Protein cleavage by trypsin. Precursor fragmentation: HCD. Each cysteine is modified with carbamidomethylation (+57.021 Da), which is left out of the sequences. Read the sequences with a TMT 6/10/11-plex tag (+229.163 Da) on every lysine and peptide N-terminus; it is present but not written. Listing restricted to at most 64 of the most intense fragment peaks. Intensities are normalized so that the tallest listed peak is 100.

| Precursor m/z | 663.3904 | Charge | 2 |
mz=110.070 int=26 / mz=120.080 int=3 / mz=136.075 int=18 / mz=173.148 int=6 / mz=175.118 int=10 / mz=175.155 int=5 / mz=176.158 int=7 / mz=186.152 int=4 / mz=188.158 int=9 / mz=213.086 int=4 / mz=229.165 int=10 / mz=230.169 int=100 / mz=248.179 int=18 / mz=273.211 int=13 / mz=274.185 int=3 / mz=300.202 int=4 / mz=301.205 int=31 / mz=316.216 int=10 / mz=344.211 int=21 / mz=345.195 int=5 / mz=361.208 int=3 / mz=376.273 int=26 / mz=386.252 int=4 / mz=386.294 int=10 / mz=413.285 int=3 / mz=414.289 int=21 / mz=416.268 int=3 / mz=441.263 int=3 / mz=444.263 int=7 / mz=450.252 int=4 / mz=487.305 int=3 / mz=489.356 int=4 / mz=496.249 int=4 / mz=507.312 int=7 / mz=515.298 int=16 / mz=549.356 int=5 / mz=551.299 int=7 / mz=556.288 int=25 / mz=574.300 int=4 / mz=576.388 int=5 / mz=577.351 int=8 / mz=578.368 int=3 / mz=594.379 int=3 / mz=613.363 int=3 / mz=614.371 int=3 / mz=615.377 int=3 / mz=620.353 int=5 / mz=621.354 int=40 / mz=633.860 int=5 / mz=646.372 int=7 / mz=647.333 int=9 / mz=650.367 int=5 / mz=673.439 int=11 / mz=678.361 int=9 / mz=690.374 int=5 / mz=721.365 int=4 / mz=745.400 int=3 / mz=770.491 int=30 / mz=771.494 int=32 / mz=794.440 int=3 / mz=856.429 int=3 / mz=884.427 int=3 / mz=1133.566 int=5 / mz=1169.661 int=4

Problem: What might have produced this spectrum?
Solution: NPDPPSLK 99%

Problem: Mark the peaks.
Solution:
230.169	whole tag
316.216	a1
344.211	b1
376.273	y1
441.263	b2
489.356	y2
556.288	b3
576.388	y3
673.439	y4
770.491	y5

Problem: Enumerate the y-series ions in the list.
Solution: y1, y2, y3, y4 and y5.

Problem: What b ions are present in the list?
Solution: b1, b2 and b3.

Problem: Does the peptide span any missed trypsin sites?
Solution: None.

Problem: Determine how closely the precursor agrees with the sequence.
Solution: From the calculated m/z, 663.3951, an error of -7.1 ppm follows.